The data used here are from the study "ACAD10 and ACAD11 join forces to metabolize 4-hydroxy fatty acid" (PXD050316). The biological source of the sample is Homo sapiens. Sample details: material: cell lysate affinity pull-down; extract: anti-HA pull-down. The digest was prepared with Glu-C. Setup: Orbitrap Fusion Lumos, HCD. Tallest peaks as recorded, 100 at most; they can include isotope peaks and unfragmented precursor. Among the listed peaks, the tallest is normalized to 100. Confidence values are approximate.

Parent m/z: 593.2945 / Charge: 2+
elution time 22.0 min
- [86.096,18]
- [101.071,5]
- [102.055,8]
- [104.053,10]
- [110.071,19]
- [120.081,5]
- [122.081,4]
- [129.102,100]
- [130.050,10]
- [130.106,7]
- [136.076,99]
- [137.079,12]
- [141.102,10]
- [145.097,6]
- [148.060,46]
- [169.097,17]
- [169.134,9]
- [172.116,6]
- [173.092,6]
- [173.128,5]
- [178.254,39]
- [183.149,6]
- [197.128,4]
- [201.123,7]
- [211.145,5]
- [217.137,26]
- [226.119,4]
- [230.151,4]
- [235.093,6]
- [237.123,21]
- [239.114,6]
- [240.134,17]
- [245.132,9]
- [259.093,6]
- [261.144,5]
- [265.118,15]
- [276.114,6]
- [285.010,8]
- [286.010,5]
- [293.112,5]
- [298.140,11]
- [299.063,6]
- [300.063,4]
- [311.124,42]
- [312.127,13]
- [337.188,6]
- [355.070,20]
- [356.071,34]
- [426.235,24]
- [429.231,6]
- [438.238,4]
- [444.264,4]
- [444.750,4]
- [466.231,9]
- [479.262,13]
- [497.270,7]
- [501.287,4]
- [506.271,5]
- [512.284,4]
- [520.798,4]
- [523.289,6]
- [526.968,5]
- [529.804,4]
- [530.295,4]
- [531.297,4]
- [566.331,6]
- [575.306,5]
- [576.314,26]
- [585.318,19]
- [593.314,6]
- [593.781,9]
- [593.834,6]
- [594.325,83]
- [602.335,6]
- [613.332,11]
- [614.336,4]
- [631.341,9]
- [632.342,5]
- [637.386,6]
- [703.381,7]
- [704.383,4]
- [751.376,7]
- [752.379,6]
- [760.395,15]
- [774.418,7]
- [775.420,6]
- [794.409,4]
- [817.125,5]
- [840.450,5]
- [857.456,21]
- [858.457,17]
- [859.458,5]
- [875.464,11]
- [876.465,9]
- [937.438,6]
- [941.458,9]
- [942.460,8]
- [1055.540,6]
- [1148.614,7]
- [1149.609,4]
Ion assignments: 136.076 immonium Y, 148.060 y(1), 311.124 y(2), 217.137 a(2), 857.456 b(9)-H2O, 86.096 immonium L/I, 858.457 b(9)-H2O isotope, 312.127 y(2) isotope, 137.079 immonium Y isotope, 875.464 b(9), 130.050 y(1)-H2O, 104.053 immonium M, 245.132 b(2), 876.465 b(9) isotope, 941.458 y(9), 102.055 immonium E, 942.460 y(9) isotope, 774.418 b(8), 703.381 b(7), 602.335 b(6), 775.420 b(8) isotope, 429.231 b(9)-H2O^2, 859.458 b(9)-H2O 2nd isotope, 293.112 y(2)-H2O, 438.238 b(9)^2, 704.383 b(7) isotope, 444.264 b(4), 501.287 b(5)
Peptide call: MLKAGTTATYE - 0.99
Share of listed intensity explained: 35% | Backbone bonds with an ion: 8 of 10 | Protein's organism: Homo sapiens | Neutral mass: 1184.574 Da